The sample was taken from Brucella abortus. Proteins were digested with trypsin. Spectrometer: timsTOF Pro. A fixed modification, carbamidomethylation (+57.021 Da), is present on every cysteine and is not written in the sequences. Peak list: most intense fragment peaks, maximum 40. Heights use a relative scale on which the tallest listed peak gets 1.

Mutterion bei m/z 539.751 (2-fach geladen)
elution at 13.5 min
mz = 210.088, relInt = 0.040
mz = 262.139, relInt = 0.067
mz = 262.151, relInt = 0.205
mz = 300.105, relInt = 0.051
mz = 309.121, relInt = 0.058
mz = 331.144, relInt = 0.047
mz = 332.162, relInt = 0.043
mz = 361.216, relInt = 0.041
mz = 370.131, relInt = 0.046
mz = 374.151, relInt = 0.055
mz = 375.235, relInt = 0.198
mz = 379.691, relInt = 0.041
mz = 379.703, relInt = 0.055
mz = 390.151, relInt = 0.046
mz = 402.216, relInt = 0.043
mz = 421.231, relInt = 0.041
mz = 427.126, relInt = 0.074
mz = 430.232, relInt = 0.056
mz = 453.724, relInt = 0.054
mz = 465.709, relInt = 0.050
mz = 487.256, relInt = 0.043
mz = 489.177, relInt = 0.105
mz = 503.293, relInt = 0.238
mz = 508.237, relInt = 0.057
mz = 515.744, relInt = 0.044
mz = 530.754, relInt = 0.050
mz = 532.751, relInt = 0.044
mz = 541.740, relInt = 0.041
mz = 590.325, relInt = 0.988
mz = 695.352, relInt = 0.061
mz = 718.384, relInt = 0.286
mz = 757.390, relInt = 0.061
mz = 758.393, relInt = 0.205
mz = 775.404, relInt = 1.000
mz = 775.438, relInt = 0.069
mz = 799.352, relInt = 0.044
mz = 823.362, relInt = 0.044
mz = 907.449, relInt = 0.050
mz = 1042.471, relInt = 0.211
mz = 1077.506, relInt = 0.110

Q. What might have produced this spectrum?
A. DGMGQSQLSR (99%)

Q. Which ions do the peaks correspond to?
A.
- 262.151: y2
- 375.235: y3
- 503.293: y4
- 590.325: y5
- 718.384: y6
- 775.404: y7
- 453.724: y8 2+
- 489.177: b5
- 757.390: y7-H2O
- 379.691: y7-NH3 2+
- 374.151: int. GMGQ

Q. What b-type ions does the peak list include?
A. b5.

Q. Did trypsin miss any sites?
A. Missed cleavages: none.

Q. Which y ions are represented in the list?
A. y2, y3, y4, y5, y6, y7 and y8.

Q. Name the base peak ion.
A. Assignment for m/z 775.404: y7, i.e. the last 7 residues (GQSQLSR), charge 1+.